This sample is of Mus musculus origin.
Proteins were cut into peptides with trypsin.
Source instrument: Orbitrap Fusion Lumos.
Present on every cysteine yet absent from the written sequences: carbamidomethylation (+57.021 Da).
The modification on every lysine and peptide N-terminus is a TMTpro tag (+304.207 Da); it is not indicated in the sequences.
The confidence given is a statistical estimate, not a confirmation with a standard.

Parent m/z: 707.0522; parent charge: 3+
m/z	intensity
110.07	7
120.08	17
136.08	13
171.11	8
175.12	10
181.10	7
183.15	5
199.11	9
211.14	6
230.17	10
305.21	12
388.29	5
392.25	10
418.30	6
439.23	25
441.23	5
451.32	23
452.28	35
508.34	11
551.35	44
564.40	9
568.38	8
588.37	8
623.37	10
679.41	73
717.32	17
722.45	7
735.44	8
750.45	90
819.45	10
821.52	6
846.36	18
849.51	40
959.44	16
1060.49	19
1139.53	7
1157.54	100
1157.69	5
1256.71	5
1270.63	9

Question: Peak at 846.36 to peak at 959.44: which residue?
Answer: The peaks are 113.08 apart, matching leucine or isoleucine (L/I) with residue mass 113.08.

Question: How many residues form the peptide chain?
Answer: The peptide is 15 residues long.

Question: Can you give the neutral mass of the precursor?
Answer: 2118.135 Da, obtained as 3 × (m/z − 1.00728).

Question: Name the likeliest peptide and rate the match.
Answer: FVQAVIPTIEYDYTR
Certainty: 99%

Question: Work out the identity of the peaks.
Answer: 1157.54 (y9); 750.45 (b4); 679.41 (b3); 551.35 (b2); 849.51 (b5); 452.28 (b1); 439.23 (y3); 1060.49 (y8); 846.36 (y6); 717.32 (y5); 120.08 (immonium F); 959.44 (y7); 136.08 (immonium Y); 305.21 (tag ion); 175.12 (y1); 199.11 (internal-PT); 1270.63 (y10); 171.11 (internal-AV); 1139.53 (y9-H2O); 181.10 (internal-PT-H2O); 722.45 (a4); 821.52 (a5); 211.14 (internal-IP); 183.15 (internal-IP-CO); 441.23 (internal-PTIE)

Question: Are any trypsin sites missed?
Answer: Zero missed sites.

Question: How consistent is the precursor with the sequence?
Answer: m/z (calc) = 707.0513; error = +1.2 ppm.